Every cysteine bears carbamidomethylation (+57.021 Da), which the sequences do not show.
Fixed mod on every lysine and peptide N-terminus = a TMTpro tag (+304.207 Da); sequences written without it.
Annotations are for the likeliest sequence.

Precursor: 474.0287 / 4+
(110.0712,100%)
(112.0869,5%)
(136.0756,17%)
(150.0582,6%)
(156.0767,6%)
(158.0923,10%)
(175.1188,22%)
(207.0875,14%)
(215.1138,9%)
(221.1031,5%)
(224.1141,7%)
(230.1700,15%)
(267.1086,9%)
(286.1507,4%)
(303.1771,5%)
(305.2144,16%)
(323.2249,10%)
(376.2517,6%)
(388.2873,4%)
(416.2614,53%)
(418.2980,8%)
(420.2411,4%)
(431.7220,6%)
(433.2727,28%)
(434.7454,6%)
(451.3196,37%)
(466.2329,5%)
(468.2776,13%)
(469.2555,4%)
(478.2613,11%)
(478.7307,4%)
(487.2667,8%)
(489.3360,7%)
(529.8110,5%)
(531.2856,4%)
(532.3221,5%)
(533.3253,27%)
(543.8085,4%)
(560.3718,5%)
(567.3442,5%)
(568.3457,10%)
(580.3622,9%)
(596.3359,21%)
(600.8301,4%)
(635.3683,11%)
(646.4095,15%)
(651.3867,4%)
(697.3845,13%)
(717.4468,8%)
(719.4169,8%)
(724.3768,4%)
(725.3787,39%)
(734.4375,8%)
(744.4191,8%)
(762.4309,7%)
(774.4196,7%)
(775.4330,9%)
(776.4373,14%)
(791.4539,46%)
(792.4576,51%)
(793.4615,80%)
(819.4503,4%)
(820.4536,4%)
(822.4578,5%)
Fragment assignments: 451.3196 [y1] | 580.3622 [y2] | 487.2667 [b6(2+)] | 543.8085 [b7(2+)] | 600.8301 [b8(2+)] | 434.7454 [b5-18(2+)] | 478.2613 [b6-18(2+)] | 110.0712 [H immonium] | 305.2144 [whole tag]
Peptide call: HETLTSLNLEK - 0.70

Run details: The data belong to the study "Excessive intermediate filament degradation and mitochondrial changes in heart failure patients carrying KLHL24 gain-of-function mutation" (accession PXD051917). In terms of species, the sample is from Homo sapiens. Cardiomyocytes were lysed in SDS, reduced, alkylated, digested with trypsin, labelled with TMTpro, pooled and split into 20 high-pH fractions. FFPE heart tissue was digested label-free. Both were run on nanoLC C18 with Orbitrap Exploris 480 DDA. The proteins had been digested by trypsin. The measurements used Orbitrap Exploris 480 as the mass spectrometer and HCD for fragmentation.